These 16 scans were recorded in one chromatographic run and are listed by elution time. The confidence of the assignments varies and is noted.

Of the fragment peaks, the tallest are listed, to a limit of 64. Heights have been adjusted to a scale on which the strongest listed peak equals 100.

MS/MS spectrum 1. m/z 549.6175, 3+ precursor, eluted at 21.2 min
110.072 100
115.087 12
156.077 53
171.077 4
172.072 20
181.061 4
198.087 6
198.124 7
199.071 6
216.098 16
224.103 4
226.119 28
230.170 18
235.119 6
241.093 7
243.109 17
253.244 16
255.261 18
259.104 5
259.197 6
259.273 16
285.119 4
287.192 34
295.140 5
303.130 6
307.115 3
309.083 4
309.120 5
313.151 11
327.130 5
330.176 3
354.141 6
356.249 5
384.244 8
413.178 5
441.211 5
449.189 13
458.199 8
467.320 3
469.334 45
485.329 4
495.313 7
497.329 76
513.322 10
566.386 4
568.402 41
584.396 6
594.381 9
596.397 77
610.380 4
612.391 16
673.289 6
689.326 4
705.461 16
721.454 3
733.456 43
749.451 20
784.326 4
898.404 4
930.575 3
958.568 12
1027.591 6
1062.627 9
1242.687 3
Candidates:
* [+229.1629]-GPLVH[+15.9949]PQSQSQSH (70%)
Interpreted peaks: 156.077 y1, 243.109 y2, 458.199 y4, 673.289 y6, 898.404 y8, 287.192 b1, 384.244 b2, 497.329 b3, 596.397 b4, 749.451 b5, 354.141 y3-NH3, 285.119 y5-NH3++, 784.326 y7-NH3, 259.197 a1, 356.249 a2, 469.334 a3, 568.402 a4, 721.454 a5, 198.087 QS-H2O internal, 198.124 PQ-CO internal, 216.098 QS internal, 226.119 PQ internal, 295.140 PQS-H2O internal, 303.130 SQS internal, 313.151 PQS internal, 441.211 PQSQ internal, 110.072 immonium H, 230.170 cleaved tag

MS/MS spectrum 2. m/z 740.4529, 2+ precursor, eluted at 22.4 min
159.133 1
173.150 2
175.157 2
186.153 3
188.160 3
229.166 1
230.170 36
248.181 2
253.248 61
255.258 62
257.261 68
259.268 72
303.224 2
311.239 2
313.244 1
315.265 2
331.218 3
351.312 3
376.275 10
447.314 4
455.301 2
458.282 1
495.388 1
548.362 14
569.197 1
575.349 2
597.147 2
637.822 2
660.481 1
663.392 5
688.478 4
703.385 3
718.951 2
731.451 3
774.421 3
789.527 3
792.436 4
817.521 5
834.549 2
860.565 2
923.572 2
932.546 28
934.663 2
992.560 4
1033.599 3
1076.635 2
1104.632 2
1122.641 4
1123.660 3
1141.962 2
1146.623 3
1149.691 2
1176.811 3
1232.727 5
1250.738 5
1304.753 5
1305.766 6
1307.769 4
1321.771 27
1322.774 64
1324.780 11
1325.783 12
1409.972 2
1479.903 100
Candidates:
* [+229.1629]-TK[+229.1629]EDTAK[+229.1629] (85%)
Interpreted peaks: 376.275 y1, 447.314 y2, 548.362 y3, 663.392 y4, 792.436 y5, 1149.691 y6, 575.349 y6++, 331.218 b1, 688.478 b2, 817.521 b3, 932.546 b4, 1033.599 b5, 1104.632 b6, 774.421 y5-H2O, 303.224 a1, 660.481 a2, 789.527 a3, 1076.635 a6, 731.451 precursor-H2O++, 1479.903 precursor, 230.170 cleaved tag

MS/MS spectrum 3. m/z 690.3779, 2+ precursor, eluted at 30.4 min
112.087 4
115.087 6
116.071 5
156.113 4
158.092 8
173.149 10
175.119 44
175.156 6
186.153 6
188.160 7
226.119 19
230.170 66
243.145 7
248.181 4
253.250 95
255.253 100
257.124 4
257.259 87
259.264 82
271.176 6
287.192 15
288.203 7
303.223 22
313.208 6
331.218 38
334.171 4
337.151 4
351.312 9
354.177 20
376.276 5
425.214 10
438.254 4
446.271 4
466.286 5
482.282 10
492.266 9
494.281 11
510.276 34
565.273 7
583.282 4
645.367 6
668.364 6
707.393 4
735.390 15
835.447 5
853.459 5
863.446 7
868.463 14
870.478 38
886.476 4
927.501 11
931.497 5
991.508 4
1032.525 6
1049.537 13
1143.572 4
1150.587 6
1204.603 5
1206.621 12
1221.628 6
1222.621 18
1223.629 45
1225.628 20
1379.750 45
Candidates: no reliable match

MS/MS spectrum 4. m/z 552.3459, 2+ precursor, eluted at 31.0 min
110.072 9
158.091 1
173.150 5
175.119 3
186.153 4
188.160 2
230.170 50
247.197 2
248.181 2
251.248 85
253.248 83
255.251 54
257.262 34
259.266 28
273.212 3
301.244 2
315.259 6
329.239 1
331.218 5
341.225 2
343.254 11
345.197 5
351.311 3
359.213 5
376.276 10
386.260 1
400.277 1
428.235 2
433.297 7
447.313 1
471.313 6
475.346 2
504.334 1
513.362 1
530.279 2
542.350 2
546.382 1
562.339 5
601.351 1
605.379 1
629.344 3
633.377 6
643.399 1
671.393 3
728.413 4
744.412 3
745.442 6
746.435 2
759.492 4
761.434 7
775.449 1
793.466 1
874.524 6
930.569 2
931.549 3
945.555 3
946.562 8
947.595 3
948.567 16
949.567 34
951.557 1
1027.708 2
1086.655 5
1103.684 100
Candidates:
* [+229.1629]-IAGP[+15.9949]SGK[+229.1629] (35%)
Interpreted peaks: 376.276 y1, 433.297 y2, 633.377 y4, 761.434 y6, 343.254 b1, 471.313 b3, 671.393 b5, 728.413 b6, 744.412 y6-NH3, 315.259 a1, 643.399 a5, 1103.684 precursor, 230.170 cleaved tag

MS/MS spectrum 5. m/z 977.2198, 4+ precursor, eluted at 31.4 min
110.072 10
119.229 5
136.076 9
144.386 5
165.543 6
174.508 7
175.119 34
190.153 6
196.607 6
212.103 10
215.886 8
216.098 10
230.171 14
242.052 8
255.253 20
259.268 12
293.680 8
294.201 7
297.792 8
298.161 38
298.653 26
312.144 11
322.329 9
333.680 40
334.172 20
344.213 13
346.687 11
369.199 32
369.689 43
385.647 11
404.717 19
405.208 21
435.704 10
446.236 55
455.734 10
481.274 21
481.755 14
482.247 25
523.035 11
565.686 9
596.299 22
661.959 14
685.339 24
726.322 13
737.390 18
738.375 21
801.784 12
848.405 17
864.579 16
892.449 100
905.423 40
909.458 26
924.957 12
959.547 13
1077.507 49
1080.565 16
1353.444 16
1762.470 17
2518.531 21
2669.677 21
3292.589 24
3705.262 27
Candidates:
* [+229.1629]-NHN[+0.9840]AAATAVNTLGQGQNHTTGTGGNPNATGYGTGGTHR (85%)
Interpreted peaks: 175.119 y1, 685.339 y7, 848.405 y8, 905.423 y9, 1077.507 y11, 344.213 b1, 481.274 b2, 596.299 b3, 298.653 b3++, 334.172 b4++, 738.375 b5, 369.689 b5++, 405.208 b6++, 455.734 b7++, 1080.565 b9, 892.449 b7-H2O, 482.247 b8-H2O++, 212.103 NP internal, 216.098 NT internal, 110.072 immonium H, 136.076 immonium Y, 230.171 cleaved tag

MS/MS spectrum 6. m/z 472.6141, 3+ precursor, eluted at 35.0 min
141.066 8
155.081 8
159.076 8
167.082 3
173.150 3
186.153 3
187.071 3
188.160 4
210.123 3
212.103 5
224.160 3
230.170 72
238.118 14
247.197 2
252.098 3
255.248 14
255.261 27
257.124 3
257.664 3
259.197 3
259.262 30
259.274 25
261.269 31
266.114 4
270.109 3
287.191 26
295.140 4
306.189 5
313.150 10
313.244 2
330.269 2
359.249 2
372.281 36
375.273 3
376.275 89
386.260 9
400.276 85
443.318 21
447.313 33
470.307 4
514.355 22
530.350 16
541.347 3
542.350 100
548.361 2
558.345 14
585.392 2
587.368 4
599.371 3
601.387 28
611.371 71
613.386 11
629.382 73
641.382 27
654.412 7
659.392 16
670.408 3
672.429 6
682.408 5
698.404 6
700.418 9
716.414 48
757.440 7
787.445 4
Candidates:
* [+229.1629]-GLAASAGET[-18.0106]AK[+229.1629] (75%)
* [+229.1629]-GLAASAGE[-18.0106]TAK[+229.1629] (15%)
Interpreted peaks for the leading candidate: 376.275 y1, 447.313 y2, 224.160 y2++, 530.350 y3, 659.392 y4, 716.414 y5, 787.445 y6, 287.191 b1, 400.276 b2, 542.350 b4, 629.382 b5, 700.418 b6, 757.440 b7, 359.249 y1-NH3, 641.382 y4-H2O, 698.404 y5-H2O, 611.371 b5-H2O, 682.408 b6-H2O, 259.197 a1, 372.281 a2, 443.318 a3, 514.355 a4, 601.387 a5, 672.429 a6, 141.066 AS-H2O internal, 155.081 T[-18.0106]A internal, 159.076 AS internal, 187.071 GE internal, 252.098 GET[-18.0106]-H2O internal, 270.109 GET[-18.0106] internal, 230.170 cleaved tag

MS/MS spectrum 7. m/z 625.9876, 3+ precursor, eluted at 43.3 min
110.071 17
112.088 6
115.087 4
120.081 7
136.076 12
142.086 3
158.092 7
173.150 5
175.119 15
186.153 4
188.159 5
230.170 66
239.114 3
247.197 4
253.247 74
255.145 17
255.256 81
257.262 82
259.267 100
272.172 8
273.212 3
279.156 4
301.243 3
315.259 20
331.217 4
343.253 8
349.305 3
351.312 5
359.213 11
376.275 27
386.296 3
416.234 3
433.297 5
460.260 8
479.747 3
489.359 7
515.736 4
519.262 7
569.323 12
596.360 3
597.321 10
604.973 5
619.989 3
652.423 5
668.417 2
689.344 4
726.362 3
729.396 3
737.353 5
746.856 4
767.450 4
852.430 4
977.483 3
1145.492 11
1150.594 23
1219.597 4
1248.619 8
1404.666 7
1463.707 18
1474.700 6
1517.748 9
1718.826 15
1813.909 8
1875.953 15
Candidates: not identified

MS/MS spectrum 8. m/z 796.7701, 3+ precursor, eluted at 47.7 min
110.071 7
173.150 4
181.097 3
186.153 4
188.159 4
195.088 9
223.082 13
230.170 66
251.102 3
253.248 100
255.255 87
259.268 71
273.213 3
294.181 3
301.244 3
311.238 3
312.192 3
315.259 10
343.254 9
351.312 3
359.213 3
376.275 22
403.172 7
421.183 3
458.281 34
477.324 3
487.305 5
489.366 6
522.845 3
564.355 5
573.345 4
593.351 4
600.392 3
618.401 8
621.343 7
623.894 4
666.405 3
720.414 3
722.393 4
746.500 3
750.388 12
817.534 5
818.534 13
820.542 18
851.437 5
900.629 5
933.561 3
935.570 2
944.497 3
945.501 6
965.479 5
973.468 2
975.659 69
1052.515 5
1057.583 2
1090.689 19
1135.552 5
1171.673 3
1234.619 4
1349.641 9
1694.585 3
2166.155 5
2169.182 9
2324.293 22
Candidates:
* [+229.1629]-IDYETNSM[+15.9949]VN[+0.9840]K[+229.1629]EIK[+229.1629] (90%)
Interpreted peaks: 376.275 y1, 618.401 y3, 975.659 y4, 1090.689 y5, 343.254 b1, 458.281 b2, 621.343 b3, 750.388 b4, 851.437 b5, 965.479 b6, 1052.515 b7, 600.392 y3-H2O, 1135.552 b8-CH4SO, 1234.619 b9-CH4SO, 1349.641 b10-CH4SO, 315.259 a1, 593.351 a3, 722.393 a4, 230.170 cleaved tag

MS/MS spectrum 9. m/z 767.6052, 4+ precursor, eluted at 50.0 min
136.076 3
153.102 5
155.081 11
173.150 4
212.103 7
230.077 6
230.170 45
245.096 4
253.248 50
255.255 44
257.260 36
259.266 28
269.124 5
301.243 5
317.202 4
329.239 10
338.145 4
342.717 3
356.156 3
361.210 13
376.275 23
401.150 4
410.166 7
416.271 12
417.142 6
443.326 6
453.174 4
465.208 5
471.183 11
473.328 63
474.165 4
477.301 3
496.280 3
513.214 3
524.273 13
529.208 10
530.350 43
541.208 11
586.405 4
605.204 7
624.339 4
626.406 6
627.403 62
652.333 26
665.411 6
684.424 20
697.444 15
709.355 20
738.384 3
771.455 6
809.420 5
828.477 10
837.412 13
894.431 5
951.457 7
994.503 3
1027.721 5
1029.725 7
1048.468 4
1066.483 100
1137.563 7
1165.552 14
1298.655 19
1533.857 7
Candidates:
* [+229.1629]-MYQGGAGGDVPM[+15.9949]GDGMPGGGSN[+0.9840]GSGPGPK[+229.1629] (35%)
* [+229.1629]-MYQGGAGGDVPMGDGM[+15.9949]PGGGSN[+0.9840]GSGPGPK[+229.1629] (35%)
* [+229.1629]-MYQGGAGGDVPMGDGMP[+15.9949]GGGSN[+0.9840]GSGPGPK[+229.1629] (10%)
* [+229.1629]-MYQGGAGGDVP[+15.9949]MGDGMPGGGSN[+0.9840]GSGPGPK[+229.1629] (10%)
Interpreted peaks for the leading candidate: 376.275 y1, 473.328 y2, 530.350 y3, 627.403 y4, 684.424 y5, 342.717 y5++, 771.455 y6, 828.477 y7, 1298.655 y13, 361.210 b1, 524.273 b2, 652.333 b3, 709.355 b4, 837.412 b6, 894.431 b7, 951.457 b8, 1066.483 b9, 1165.552 b10, 1048.468 b9-H2O, 496.280 a2, 624.339 a3, 809.420 a6, 1137.563 a10, 155.081 PG internal, 212.103 PGG internal, 230.077 GGD internal, 245.096 PM[+15.9949] internal, 269.124 PGGG internal, 356.156 PGGGS internal, 401.150 DGMP internal, 417.142 PM[+15.9949]GD internal, 471.183 PGGGSN[+0.9840] internal, 474.165 PM[+15.9949]GDG internal, 605.204 PM[+15.9949]GDGM internal, 136.076 immonium Y, 230.170 cleaved tag

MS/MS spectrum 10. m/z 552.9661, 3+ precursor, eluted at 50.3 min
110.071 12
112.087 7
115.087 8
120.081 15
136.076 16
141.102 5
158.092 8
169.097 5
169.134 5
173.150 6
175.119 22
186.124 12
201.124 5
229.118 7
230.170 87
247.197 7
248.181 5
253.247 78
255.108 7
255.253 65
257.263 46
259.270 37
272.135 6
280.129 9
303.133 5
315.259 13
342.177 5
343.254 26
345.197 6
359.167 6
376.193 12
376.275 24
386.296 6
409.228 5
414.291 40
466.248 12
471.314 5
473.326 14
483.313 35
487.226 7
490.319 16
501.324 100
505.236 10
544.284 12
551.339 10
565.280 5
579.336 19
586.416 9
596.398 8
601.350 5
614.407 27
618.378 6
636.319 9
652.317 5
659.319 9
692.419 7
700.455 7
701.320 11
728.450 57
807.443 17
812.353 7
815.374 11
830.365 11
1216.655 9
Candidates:
* [+229.1629]-LASINVEN[-17.0265]VESNR (70%)
Interpreted peaks: 175.119 y1, 376.193 y3, 505.236 y4, 701.320 y6, 830.365 y7, 343.254 b1, 414.291 b2, 501.324 b3, 614.407 b4, 728.450 b5, 158.092 y1-NH3, 272.135 y2-NH3, 359.167 y3-NH3, 487.226 y4-H2O, 812.353 y7-H2O, 483.313 b3-H2O, 596.398 b4-H2O, 315.259 a1, 386.296 a2, 473.326 a3, 586.416 a4, 700.455 a5, 112.087 immonium R-NH3, 230.170 cleaved tag

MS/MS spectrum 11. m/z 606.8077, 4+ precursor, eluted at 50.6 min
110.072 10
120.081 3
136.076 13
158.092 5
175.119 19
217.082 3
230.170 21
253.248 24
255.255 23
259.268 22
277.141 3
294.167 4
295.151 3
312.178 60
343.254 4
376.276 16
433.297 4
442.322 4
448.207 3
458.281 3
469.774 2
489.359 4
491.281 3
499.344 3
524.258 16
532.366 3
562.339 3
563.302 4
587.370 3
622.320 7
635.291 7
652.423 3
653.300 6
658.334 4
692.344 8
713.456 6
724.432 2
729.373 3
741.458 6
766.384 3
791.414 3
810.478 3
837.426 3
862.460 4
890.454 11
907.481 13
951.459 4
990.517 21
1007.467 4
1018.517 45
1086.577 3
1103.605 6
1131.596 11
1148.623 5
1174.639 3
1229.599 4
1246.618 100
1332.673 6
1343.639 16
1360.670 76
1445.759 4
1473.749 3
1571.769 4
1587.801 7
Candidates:
* [+229.1629]-RLNQC[+45.9877]QLDNINALEPDHR (90%)
Interpreted peaks: 175.119 y1, 312.178 y2, 524.258 y4, 653.300 y5, 766.384 y6, 837.426 y7, 951.459 y8, 741.458 b4, 890.454 b5, 1018.517 b6, 1131.596 b7, 1246.618 b8, 1360.670 b9, 1473.749 b10, 1587.801 b11, 158.092 y1-NH3, 294.167 y2-H2O, 295.151 y2-NH3, 635.291 y5-H2O, 724.432 b4-NH3, 1229.599 b8-NH3, 1343.639 b9-NH3, 862.460 a5, 990.517 a6, 1103.605 a7, 1332.673 a9, 1445.759 a10, 110.072 immonium H, 230.170 cleaved tag

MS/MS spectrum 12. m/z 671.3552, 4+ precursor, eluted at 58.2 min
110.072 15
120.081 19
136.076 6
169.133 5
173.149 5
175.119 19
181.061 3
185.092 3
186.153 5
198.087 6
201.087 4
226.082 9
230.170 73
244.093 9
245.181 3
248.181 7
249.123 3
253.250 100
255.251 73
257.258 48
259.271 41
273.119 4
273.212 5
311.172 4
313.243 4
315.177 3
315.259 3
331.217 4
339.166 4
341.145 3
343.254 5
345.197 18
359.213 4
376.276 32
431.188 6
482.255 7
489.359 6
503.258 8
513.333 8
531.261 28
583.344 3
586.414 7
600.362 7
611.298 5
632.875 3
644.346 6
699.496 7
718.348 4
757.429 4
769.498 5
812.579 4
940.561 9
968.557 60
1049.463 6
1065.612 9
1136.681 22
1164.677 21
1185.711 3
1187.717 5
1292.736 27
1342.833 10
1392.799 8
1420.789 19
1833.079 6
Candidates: unidentified

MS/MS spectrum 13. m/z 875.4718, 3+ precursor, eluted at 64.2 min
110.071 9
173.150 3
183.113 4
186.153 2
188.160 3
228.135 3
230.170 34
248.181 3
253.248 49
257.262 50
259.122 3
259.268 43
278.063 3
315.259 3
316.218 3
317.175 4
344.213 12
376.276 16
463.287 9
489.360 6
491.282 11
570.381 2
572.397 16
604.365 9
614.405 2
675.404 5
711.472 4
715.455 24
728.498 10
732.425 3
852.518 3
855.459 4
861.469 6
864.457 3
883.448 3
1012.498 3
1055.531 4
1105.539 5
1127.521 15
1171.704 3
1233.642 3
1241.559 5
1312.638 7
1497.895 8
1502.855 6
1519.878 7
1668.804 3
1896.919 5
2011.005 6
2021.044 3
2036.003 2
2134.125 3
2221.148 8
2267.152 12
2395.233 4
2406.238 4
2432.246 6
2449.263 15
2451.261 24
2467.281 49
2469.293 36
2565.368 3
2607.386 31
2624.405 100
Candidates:
* [+229.1629]-NFLAGEEDNVISQVERPVK[+229.1629] and a sodium ion in place of a proton (+21.982 Da), position not fixed by the fragments (90%)
Interpreted peaks: 376.276 y1, 572.397 y3, 728.498 y4, 1171.704 y8, 1497.895 y11, 2021.044 y16, 2134.125 y17, 344.213 b1, 491.282 b2, 604.365 b3, 675.404 b4, 732.425 b5, 861.469 b6, 1012.498 b7, 1127.521 b8, 1241.559 b9, 1668.804 b13, 1896.919 b15, 711.472 y4-NH3, 2036.003 b16-NH3, 316.218 a1, 463.287 a2, 2624.405 precursor, 230.170 cleaved tag

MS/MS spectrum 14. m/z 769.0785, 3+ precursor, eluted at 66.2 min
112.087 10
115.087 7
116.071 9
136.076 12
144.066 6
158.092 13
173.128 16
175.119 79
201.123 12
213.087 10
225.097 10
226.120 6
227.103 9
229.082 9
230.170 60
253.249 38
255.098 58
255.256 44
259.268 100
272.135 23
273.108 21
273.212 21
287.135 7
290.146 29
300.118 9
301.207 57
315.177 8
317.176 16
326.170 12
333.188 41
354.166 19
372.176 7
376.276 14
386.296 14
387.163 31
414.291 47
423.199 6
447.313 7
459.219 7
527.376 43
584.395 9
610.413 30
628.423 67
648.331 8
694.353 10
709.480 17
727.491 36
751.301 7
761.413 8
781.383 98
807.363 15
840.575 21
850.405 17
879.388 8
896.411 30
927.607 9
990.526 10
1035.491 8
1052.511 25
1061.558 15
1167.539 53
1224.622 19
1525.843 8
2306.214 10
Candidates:
* [+229.1629]-AILTVLSPNDRN[+0.9840]SYNLER (90%)
Interpreted peaks: 175.119 y1, 694.353 y5, 781.383 y6, 896.411 y7, 1052.511 y8, 1167.539 y9, 301.207 b1, 414.291 b2, 527.376 b3, 628.423 b4, 727.491 b5, 840.575 b6, 927.607 b7, 158.092 y1-NH3, 287.135 y2-NH3, 879.388 y7-NH3, 1035.491 y8-NH3, 610.413 b4-H2O, 709.480 b5-H2O, 273.212 a1, 386.296 a2, 173.128 TV-CO internal, 201.123 TV internal, 272.135 DR internal, 387.163 DRN[+0.9840] internal, 112.087 immonium R-NH3, 136.076 immonium Y, 230.170 cleaved tag

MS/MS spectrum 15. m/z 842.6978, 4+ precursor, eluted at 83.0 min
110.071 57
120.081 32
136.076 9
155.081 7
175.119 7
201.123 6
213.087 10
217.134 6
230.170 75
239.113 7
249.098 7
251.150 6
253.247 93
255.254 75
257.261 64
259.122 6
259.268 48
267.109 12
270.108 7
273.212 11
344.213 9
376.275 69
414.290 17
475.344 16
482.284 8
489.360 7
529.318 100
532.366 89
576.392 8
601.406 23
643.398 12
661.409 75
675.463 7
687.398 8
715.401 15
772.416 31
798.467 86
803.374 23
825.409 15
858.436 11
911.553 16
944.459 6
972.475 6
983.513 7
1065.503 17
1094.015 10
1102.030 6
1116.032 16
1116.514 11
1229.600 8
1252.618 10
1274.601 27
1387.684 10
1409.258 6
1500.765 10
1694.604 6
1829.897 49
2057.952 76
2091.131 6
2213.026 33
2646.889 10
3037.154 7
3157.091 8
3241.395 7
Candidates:
* [+229.1629]-ALDWGPGGGPDLIVDDGGDATLLIHEGVK[+229.1629] with a sodium ion in place of a proton (+21.982 Da); the site is not settled (90%)
Interpreted peaks: 376.275 y1, 475.344 y2, 532.366 y3, 661.409 y4, 798.467 y5, 911.553 y6, 414.290 b2, 529.318 b3, 715.401 b4, 772.416 b5, 983.513 b8, 1274.601 b11, 1387.684 b12, 1500.765 b13, 1829.897 b16, 643.398 y4-H2O, 2213.026 b21-H2O, 273.212 a1, 687.398 a4, 155.081 GP internal, 239.113 HE-CO internal, 249.098 HE-H2O internal, 251.150 IH internal, 267.109 HE internal, 110.071 immonium H, 230.170 cleaved tag

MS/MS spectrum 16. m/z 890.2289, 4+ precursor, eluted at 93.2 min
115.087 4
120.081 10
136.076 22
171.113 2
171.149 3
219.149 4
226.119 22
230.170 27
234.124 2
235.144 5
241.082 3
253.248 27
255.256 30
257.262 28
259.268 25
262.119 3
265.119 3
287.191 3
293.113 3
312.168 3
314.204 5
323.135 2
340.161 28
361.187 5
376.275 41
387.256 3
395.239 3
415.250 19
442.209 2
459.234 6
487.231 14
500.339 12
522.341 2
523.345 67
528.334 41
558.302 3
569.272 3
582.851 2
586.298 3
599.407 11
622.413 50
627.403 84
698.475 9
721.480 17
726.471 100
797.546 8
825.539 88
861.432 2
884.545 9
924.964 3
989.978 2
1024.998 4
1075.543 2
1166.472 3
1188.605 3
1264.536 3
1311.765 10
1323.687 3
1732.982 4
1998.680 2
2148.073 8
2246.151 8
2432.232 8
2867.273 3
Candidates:
* [+229.1629]-GQLVVVPQNFVVAEQAGEEEGLEYVVFK[+229.1629] with a sodium ion in place of a proton (+21.982 Da); the site is not settled (90%)
Interpreted peaks: 376.275 y1, 523.345 y2, 622.413 y3, 721.480 y4, 884.545 y5, 924.964 y14++, 1024.998 y16++, 2148.073 y17, 287.191 b1, 415.250 b2, 528.334 b3, 627.403 b4, 726.471 b5, 825.539 b6, 1311.765 b10, 2246.151 b19, 2432.232 b21, 1188.605 y19-H2O++, 387.256 a2, 500.339 a3, 599.407 a4, 698.475 a5, 797.546 a6, 171.113 VA internal, 226.119 PQ internal, 234.124 NF-CO internal, 262.119 NF internal, 265.119 EY-CO internal, 293.113 EY internal, 340.161 PQN internal, 361.187 NFV internal, 487.231 PQNF internal, 586.298 PQNFV internal, 120.081 immonium F, 136.076 immonium Y, 230.170 cleaved tag

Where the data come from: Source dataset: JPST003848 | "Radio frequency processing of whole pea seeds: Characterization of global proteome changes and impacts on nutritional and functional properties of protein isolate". Sample: Lathyrus oleraceus subsp. oleraceus. The sample: material: seed protein isolate. The proteins were cleaved with trypsin. The data come from Q Exactive.